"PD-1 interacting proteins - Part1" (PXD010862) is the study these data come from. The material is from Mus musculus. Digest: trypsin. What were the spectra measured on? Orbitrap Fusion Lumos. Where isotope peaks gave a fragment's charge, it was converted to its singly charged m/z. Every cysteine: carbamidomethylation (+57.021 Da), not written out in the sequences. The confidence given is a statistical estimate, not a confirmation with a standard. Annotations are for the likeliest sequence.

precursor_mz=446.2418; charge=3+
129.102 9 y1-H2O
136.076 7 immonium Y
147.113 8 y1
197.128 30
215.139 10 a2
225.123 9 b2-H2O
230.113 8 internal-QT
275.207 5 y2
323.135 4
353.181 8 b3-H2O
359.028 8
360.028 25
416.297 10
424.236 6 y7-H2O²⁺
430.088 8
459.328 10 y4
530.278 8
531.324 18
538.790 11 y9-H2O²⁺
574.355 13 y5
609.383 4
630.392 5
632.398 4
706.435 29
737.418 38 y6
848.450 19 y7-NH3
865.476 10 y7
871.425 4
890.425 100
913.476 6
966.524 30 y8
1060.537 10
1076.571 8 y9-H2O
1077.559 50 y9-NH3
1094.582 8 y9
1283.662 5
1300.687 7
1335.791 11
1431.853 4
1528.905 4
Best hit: ELQTQYDALKK
Confidence in the match: firm
Competing matches: none
Elemental formula: C59H97N15O20 | Calculated mass: 1335.7034 Da | Share of listed intensity explained: 47% | Protein's organism: Mus musculus